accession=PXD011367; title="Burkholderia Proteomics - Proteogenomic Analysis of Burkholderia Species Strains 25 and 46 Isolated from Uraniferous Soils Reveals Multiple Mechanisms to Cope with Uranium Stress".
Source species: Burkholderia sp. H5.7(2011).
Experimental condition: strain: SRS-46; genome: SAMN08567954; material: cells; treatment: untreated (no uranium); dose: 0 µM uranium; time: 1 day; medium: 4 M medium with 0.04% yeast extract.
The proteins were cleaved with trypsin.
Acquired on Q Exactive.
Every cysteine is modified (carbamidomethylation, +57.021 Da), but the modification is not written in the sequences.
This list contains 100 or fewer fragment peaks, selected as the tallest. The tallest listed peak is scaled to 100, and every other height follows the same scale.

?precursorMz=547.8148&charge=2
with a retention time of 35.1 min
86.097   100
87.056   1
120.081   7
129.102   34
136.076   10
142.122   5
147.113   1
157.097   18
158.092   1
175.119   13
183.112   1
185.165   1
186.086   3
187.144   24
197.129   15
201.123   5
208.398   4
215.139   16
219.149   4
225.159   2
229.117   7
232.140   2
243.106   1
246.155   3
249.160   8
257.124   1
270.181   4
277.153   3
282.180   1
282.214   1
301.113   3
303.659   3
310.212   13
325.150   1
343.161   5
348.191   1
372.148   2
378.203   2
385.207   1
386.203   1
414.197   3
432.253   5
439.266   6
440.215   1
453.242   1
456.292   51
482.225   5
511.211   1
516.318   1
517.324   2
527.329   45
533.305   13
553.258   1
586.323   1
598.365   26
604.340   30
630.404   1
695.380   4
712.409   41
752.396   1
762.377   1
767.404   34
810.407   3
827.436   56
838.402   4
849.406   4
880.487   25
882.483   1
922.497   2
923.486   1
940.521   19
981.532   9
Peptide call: ITLYATTVGR
Conf.: near certain, 99%
Lower-ranked matches: none found
Modified residues: none; Error: +1.7 ppm; Bonds covered: 8 of 9; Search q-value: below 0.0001; Observed mass: 1093.615 Da; Residues the ladder does not order: T7-V8
Peak assignments: 175.119: y1, 232.140: y2, 432.253: y4, 533.305: y5, 604.340: y6, 767.404: y7, 880.487: y8, 981.532: y9, 215.139: b2, 158.092: y1-17, 197.129: b2-18, 310.212: b3-18, 187.144: a2, 183.112: internal TV-18, 201.123: internal TV, 249.160: internal LY-28, 277.153: internal LY, 348.191: internal LYA, 378.203: internal TLY, 86.097: imm. L/I, 136.076: imm. Y
Likely interfering peptide: GVLDNAAPLAR/2 at m/z 548.81, with 157.097: b2, 246.155: y2, 270.181: b3, 385.207: b4, 456.292: y4, 527.329: y5, 598.365: y6, 712.409: y7, 827.436: y8, 922.497: b10, 940.521: y9